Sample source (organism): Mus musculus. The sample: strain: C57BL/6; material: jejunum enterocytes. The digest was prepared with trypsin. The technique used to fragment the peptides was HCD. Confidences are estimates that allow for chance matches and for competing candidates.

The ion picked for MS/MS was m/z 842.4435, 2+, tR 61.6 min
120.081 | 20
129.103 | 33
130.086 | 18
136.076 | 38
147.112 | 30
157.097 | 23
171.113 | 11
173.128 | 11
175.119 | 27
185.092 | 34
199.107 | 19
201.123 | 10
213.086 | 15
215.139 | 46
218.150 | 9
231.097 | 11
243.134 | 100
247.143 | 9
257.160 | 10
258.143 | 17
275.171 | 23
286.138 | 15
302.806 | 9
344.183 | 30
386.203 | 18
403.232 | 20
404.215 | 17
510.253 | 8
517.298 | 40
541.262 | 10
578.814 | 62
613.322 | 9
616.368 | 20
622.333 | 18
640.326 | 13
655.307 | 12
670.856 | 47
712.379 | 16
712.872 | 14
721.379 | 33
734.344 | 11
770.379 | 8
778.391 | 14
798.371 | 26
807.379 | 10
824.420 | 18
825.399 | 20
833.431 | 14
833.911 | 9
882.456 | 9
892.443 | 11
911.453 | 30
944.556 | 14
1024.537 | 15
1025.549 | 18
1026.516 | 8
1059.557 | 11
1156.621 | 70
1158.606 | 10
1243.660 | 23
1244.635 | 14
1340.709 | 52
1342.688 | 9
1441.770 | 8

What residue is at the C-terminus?
K (lysine).

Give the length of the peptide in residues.
15 residues long.

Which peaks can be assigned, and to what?
147.11 (y(1)+ +K); 275.17 (y(2)+ +Q); 404.22 (y(3)+ +E); 517.30 (y(4)+ +L); 616.37 (y(5)+ +V); 1059.56 (y(9)+); 1156.62 (y(10)+ +P); 578.81 (y(10)++); 1243.66 (y(11)+ +S); 622.33 (y(11)++); 1340.71 (y(12)+ +P); 670.86 (y(12)++); 1441.77 (y(13)+ +T); 721.38 (y(13)++); 243.13 (b(2)+ +LE); 344.18 (b(3)+ +T); 129.10 (y(1)-H2O+); 130.09 (y(1)-NH3+); 257.16 (y(2)-H2O+); 258.14 (y(2)-NH3+); 386.20 (y(3)-H2O+); 613.32 (y(11)-H2O++); 712.38 (y(13)-H2O++); 712.87 (y(13)-NH3++); 510.25 (b(5)-H2O+); 215.14 (a(2)+); 833.43 (parent-H2O++); 157.10 (PS-CO internal); 171.11 (TP-CO internal); 185.09 (PS internal); 199.11 (TP internal); 213.09 (PD internal); 231.10 (ET internal); 286.14 (TPS internal); 541.26 (PDTNL internal)

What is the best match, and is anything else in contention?
LETPSPDTNLVLEQK
Posterior probability: 99%